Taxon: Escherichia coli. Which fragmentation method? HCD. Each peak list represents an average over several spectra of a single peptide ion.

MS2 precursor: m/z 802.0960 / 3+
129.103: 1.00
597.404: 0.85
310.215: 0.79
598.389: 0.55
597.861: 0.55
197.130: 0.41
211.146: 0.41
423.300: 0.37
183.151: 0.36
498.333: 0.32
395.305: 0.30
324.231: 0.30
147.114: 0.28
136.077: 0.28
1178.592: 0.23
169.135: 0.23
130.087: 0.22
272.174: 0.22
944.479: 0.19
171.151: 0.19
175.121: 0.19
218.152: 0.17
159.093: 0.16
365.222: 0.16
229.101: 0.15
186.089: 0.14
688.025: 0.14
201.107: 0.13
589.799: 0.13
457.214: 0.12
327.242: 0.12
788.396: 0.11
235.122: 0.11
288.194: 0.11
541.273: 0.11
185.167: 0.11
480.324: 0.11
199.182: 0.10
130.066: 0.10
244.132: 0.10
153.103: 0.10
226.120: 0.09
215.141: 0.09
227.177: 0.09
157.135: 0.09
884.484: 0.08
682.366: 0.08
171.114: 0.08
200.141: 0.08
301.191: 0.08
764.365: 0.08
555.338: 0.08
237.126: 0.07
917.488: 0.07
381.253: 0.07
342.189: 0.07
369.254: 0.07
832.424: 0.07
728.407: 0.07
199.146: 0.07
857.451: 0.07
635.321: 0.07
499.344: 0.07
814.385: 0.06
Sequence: KVVPM[+15.9949]LDKLWPHSESYIFAK, fair, 80% / KVVPMLDKLW[+15.9949]PHSESYIFAK, speculative, 20%
Same sequence; the site is what is uncertain.
Source protein: Pimeloyl-[acyl-carrier protein] methyl ester esterase (bioH, P13001) | Location: 213-232 | Protein's organism: Escherichia coli
Fragment assignments, assuming the first:
- 129.103: y1-18
- 130.087: y1-17
- 136.077: immonium Y
- 147.114: y1
- 159.093: immonium W
- 200.141: y2-18
- 211.146: b2-17
- 218.152: y2
- 310.215: b3-17
- 327.242: b3
- 365.222: y3
- 541.273: y9^2
- 589.799: y10^2
- 728.407: y6
- 857.451: y7
- 917.488: y15^2
- 944.479: y8
- 1178.592: y10